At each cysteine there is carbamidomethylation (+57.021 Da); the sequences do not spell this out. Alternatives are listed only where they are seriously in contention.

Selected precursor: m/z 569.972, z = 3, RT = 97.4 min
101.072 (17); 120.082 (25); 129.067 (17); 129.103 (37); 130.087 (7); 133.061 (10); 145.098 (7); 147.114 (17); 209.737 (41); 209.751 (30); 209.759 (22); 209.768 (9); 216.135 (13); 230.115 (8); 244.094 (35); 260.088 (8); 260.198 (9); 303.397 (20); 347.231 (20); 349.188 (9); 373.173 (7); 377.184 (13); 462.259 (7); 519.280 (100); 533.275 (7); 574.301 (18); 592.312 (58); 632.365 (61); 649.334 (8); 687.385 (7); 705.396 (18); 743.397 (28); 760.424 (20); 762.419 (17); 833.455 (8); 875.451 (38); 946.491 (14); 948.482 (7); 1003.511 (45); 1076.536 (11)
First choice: SKTAGFIGADQLGDSLK [99%]
Monoisotopic mass: 1706.8839 Da; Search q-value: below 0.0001; Protein match: Malate dehydrogenase, mitochondrial (Mdh2, Q9VEB1); Residues: 75-91; Measured neutral mass: 1706.894 Da; Order taken from the database: S1-K2, T3-F6
What each peak is:
- 147.114: y1
- 260.198: y2
- 347.231: y3
- 462.259: y4
- 519.280: y5
- 632.365: y6
- 760.424: y7
- 875.451: y8
- 946.491: y9
- 1003.511: y10
- 216.135: b2
- 592.312: b6
- 705.396: b7
- 762.419: b8
- 833.455: b9
- 948.482: b10
- 1076.536: b11
- 129.103: y1-H2O
- 130.087: y1-NH3
- 743.397: y7-NH3
- 574.301: b6-H2O
- 687.385: b7-H2O
- 129.067: int AG
- 230.115: int TAG
- 244.094: int DQ
- 260.088: int GDS
- 373.173: int LGDS
- 377.184: int TAGF
- 101.072: immonium Q
- 120.082: immonium F

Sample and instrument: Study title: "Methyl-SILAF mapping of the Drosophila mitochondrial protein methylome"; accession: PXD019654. The analysed material came from Drosophila melanogaster. Protease for the digest: trypsin. Fragmentation = HCD.